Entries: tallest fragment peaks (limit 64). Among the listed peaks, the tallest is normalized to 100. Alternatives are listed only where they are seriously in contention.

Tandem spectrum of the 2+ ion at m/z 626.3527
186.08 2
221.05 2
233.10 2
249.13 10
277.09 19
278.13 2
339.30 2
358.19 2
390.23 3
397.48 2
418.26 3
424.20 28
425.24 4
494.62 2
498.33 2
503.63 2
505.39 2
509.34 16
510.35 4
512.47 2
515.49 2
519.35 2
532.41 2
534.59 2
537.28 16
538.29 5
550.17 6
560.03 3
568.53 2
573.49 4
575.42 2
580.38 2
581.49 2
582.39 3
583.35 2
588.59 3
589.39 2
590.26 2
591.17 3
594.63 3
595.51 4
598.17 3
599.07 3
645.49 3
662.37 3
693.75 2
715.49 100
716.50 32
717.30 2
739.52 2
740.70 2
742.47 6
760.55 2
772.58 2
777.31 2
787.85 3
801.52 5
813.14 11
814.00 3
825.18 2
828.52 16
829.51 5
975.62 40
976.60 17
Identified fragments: 418.26 -> y4 | 505.39 -> y5 +S | 715.49 -> y7 +PL | 358.19 -> y7^2 | 828.52 -> y8 +L | 975.62 -> y9 +F | 277.09 -> b2 +FE | 424.20 -> b3 +F | 537.28 -> b4 +L | 519.35 -> b4-H2O | 249.13 -> a2 | 509.34 -> a4 | 425.24 -> b3 iso1 | 538.29 -> b4 iso1 | 716.50 -> y7 iso1 | 829.51 -> y8 iso1 | 976.60 -> y9 iso1
Best match: FEFLPLSSLAK [0.99]
Mass error: -0.2 ppm
Matched intensity: 71%
Cleavages seen: 5 of 10
Residues whose order the peaks leave open: F1-E2, P5-L6, S8-K11

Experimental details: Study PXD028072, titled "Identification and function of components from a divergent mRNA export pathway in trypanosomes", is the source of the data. This sample is of Trypanosoma cruzi Dm28c origin. Recorded for this sample: strain: Dm28c; genotype: wild type. Digestion enzyme: trypsin. Run on LTQ Orbitrap XL ETD. Fragment masses are of low resolution, good to about 0.5 m/z.